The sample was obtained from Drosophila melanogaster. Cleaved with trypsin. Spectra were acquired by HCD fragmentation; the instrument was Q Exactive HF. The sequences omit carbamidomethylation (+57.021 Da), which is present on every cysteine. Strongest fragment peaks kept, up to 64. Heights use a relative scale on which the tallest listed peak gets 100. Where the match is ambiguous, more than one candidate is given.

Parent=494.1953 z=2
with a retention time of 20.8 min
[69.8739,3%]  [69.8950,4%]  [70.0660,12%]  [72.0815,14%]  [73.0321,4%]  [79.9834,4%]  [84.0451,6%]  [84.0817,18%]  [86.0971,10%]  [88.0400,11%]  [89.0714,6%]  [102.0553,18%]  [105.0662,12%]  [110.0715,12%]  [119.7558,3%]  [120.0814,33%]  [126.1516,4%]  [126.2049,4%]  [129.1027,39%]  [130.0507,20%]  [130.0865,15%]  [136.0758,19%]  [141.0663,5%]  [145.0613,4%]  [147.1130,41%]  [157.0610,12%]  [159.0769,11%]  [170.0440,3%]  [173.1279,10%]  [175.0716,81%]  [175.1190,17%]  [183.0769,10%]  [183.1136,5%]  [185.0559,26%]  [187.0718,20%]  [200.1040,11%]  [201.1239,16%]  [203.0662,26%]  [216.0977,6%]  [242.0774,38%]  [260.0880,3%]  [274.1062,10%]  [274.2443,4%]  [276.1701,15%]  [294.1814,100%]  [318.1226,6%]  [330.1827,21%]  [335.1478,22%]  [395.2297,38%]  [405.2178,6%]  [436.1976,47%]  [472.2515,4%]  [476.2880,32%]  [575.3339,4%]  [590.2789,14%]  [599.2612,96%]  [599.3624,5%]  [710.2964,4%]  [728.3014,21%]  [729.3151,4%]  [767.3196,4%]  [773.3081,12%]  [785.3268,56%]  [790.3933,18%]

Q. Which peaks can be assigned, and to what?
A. [(175.1190, "y1 +R"), (335.1478, "y2 +C"), (436.1976, "y3 +T"), (599.2612, "y4 +Y"), (728.3014, "y5 +E"), (785.3268, "y6 +G"), (203.0662, "b2 +DS"), (260.0880, "b3 +G"), (318.1226, "y2-17"), (710.2964, "y5-18"), (767.3196, "y6-18"), (185.0559, "b2-18"), (242.0774, "b3-18"), (88.0400, "a1"), (175.0716, "a2"), (145.0613, "int(SG)"), (159.0769, "int(GE-28)"), (187.0718, "int(GE)"), (84.0451, "imm E-18"), (102.0553, "imm E"), (136.0758, "imm Y")]

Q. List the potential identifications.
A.
1) DSGEYTCR | confident

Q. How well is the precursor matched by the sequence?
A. The theoretical m/z is 494.1955, which gives an error of -0.3 ppm.